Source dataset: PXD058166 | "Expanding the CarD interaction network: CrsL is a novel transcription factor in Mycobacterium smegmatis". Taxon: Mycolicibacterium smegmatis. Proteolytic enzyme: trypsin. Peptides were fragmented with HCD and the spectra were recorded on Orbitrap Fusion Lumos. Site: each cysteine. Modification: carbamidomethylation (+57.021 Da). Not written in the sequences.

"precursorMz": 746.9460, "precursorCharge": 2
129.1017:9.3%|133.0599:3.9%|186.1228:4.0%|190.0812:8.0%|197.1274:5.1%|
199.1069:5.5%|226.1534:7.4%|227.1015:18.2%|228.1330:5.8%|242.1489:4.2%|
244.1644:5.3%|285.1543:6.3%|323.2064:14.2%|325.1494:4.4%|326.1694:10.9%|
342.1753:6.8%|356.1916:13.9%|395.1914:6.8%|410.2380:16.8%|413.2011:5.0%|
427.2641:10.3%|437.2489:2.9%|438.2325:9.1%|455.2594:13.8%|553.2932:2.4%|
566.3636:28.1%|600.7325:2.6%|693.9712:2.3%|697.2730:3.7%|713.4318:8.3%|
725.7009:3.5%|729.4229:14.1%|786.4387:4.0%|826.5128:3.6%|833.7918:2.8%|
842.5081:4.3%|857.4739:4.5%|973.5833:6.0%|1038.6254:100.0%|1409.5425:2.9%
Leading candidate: AGLNVPVIPASSVLR
How sure: probable
Competing matches: none found
Modifications: none
Formula: C67H117N19O19
Mass error: +0.1 ppm
Intensity explained: 53%
Bond coverage: 5 of 14
Measured neutral mass: 1491.877 Da
Order not shown by the fragments: A1-L3, P6-V7, P9-R15
Assigned peaks:
129.1017:9.3% ?|133.0599:3.9% ?|186.1228:4.0% ?|190.0812:8.0% ?|197.1274:5.1% internal VP|
199.1069:5.5% ?|226.1534:7.4% ?|227.1015:18.2% ?|228.1330:5.8% internal LN|242.1489:4.2% b3|
244.1644:5.3% ?|285.1543:6.3% internal GLN|323.2064:14.2% ?|325.1494:4.4% ?|326.1694:10.9% ?|
342.1753:6.8% ?|356.1916:13.9% b4|395.1914:6.8% ?|410.2380:16.8% internal NVPV|413.2011:5.0% ?|
427.2641:10.3% a5|437.2489:2.9% b5-H2O|438.2325:9.1% b5-NH3|455.2594:13.8% b5|553.2932:2.4% ?|
566.3636:28.1% ?|600.7325:2.6% ?|693.9712:2.3% ?|697.2730:3.7% ?|713.4318:8.3% ?|
725.7009:3.5% ?|729.4229:14.1% y7|786.4387:4.0% ?|826.5128:3.6% ?|833.7918:2.8% ?|
842.5081:4.3% y8|857.4739:4.5% ?|973.5833:6.0% ?|1038.6254:100.0% y10|1409.5425:2.9% ?